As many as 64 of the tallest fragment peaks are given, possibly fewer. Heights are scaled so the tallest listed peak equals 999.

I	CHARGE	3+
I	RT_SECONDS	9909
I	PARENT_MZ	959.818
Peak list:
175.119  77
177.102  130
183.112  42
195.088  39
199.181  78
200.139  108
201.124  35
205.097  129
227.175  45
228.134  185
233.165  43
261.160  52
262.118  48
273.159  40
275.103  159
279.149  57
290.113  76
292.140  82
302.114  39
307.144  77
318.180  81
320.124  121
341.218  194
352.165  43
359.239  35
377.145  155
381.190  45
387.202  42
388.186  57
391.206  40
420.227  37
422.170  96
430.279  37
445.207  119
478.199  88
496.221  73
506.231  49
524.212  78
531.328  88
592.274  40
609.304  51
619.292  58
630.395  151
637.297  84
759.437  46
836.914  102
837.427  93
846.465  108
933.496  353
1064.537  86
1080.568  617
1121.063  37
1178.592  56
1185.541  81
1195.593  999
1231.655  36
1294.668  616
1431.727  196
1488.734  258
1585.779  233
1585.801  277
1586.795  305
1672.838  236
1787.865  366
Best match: DGFGFLINLIDSPGHVDFSSEVTAALR
Conf.: 0.99
Elemental formula: C130H197N33O41 | Calculated monoisotopic mass: 2876.4345 Da | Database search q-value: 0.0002 | Observed mass: 2876.432 Da | Order taken from the database: D1-F3, N8-I10, A25-L26
Fragment annotation:
* 175.12 = y1
* 359.24 = y3
* 430.28 = y4
* 531.33 = y5
* 630.40 = y6
* 759.44 = y7
* 846.47 = y8
* 933.50 = y9
* 1080.57 = y10
* 1195.59 = y11
* 1294.67 = y12
* 1431.73 = y13
* 1488.73 = y14
* 1585.80 = y15
* 1672.84 = y16
* 836.91 = y16++
* 1787.87 = y17
* 1064.54 = y20++
* 1121.06 = y21++
* 320.12 = b3
* 377.15 = b4
* 524.21 = b5
* 637.30 = b6
* 1178.59 = y11-NH3
* 302.11 = b3-H2O
* 619.29 = b6-H2O
* 496.22 = a5
* 609.30 = a6
* 177.10 = internal GF-CO
* 183.11 = internal VT-H2O
* 195.09 = internal GH
* 199.18 = internal LI-CO
* 200.14 = internal IN-CO
* 201.12 = internal VT
* 205.10 = internal GF
* 227.18 = internal LI
* 228.13 = internal IN
* 233.17 = internal FL-CO
* 261.16 = internal FL
* 262.12 = internal GFG
* 292.14 = internal PGH
* 318.18 = internal GFL
* 341.22 = internal LIN
* 352.17 = internal FGF
* 391.21 = internal PGHV
* 1586.80 = y15 iso1

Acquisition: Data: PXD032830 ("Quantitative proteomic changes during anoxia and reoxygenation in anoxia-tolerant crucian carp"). Sample conditions: organism: Carassius carassius. Proteolytic enzyme: trypsin. Data acquired on Q Exactive.